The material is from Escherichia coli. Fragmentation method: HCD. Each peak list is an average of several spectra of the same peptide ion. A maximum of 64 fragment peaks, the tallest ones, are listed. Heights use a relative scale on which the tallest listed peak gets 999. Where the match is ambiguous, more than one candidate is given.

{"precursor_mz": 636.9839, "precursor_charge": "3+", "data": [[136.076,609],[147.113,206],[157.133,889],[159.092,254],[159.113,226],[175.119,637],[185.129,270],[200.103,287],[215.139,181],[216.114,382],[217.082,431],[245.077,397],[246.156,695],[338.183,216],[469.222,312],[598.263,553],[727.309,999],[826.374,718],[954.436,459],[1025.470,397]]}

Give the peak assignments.
136.076	Y immonium
157.133	a2+
175.119	y1+
185.129	b2+
200.103	internal AQ
217.082	internal DE-CO
245.077	internal DE
338.183	y2+
469.222	y3+
598.263	y4+
727.309	y5+
826.374	y6+
954.436	y7+
1025.470	y8+

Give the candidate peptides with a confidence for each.
AIDEVGLSVAQVEEMYR (0.99)

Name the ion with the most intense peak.
The m/z 727.309 peak is y5+, meaning the last 5 residues (EEMYR), charge 1+.

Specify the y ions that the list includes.
y1, y2, y3, y4, y5, y6, y7 and y8.

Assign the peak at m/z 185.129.
The m/z 185.129 peak is b2+, meaning the first 2 residues (AI), charge 1+.